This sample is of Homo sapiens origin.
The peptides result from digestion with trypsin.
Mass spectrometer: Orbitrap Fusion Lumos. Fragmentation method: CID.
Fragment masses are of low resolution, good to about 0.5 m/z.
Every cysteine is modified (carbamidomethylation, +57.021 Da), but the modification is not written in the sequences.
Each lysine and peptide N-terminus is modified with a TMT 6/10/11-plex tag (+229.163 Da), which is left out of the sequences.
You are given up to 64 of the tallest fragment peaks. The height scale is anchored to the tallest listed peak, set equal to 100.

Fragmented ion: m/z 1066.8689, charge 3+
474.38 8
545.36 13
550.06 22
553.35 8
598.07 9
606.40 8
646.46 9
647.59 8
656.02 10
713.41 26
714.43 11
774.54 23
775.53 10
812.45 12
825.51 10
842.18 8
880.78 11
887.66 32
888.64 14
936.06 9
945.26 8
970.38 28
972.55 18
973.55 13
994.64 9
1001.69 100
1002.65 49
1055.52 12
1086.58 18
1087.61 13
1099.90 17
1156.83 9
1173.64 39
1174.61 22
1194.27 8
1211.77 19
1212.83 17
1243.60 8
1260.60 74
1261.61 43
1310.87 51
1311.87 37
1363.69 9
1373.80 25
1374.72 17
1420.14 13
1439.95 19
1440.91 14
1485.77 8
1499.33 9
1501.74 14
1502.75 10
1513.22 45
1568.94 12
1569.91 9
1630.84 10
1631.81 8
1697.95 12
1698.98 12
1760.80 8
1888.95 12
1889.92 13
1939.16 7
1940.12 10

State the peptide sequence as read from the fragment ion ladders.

The 3+ precursor ion, m/z 1066.8689, has neutral mass 3197.585 Da.

y series, C-terminal residue first, counted from water plus a proton (19.018):
y? 553.35: +534.33 = unidentified residues
y? 713.41: +160.06 = C(+57.02)
y? 812.45: +99.04 = V
y? 972.55: +160.10 = C(+57.02)
y? 1086.58: +114.03 = N
y? 1173.64: +87.06 = S
y? 1260.60: +86.96 = S
y? 1373.80: +113.20 = L/I
y? 1501.74: +127.94 = Q
y? 1630.84: +129.10 = E
y? 1888.95: +258.11 = a mass that would fit E + E
Step from the final y ion to the whole peptide (MH+): 1309.64 = unidentified residues

We read the b series from the N-terminus, starting from a proton (1.007):
b2 474.38: +473.37 = a gap consistent with D + E, or F + P, or L/I + M, or M(+15.99) + P, after taking off the terminal +229.16
b3 545.36: +70.98 = A
b4 646.46: +101.10 = T
b5 774.54: +128.08 = Q
b6 887.66: +113.12 = L/I
b7 1001.69: +114.03 = N
b9 1211.77: +210.08 = a gap consistent with L/I + P
b10 1310.87: +99.10 = V
b11 1439.95: +129.08 = E
b12 1568.94: +128.99 = E
b13 1697.95: +129.01 = E
b15 1939.16: +241.21 = a gap consistent with L/I + Q

Putting the steps together: [gap 473.37]ATQLN[gap 210.08]VEEEQLSSNCVC[gap 534.33]. This is not a full sequence. Leu and Ile weigh the same, so both are written L.

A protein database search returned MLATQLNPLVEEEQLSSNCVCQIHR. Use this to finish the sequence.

[TMT6plex]-ML accounts for the 473.37 gap (calc. 473.287).
PL accounts for the 210.08 gap (calc. 210.137).
QIHR accounts for the 534.33 gap (calc. 534.303).
The whole peptide comes to 3197.583 Da, against 3197.585 measured.

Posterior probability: 99%
Identified fragments:
474.38: b2
545.36: b3
550.06: b8++
553.35: y4
606.40: b9++
646.46: b4
656.02: b10++
713.41: y5
714.43: y5 isotope
774.54: b5
775.53: b5 isotope
812.45: y6
880.78: y14++
887.66: b6
888.64: b6 isotope
936.06: y15-H2O++
945.26: y15++
970.38: b15++
972.55: y7
973.55: y7 isotope
994.64: y16++
1001.69: b7
1002.65: b7 isotope
1086.58: y8
1087.61: y8 isotope
1099.90: y18++
1156.83: y19++
1173.64: y9
1174.61: y9 isotope
1194.27: b19++
1211.77: b9
1212.83: b9 isotope
1243.60: y10-NH3 or b20++
1260.60: y10
1261.61: y10 isotope
1310.87: b10
1311.87: b10 isotope
1373.80: y11
1374.72: y11 isotope
1420.14: y24++
1439.95: b11
1440.91: b11 isotope
1501.74: y12
1502.75: y12 isotope
1513.22: b24++
1568.94: b12
1569.91: b12 isotope
1630.84: y13
1631.81: y13 isotope
1697.95: b13
1698.98: b13 isotope
1888.95: y15
1889.92: y15 isotope
1939.16: b15
1940.12: b15 isotope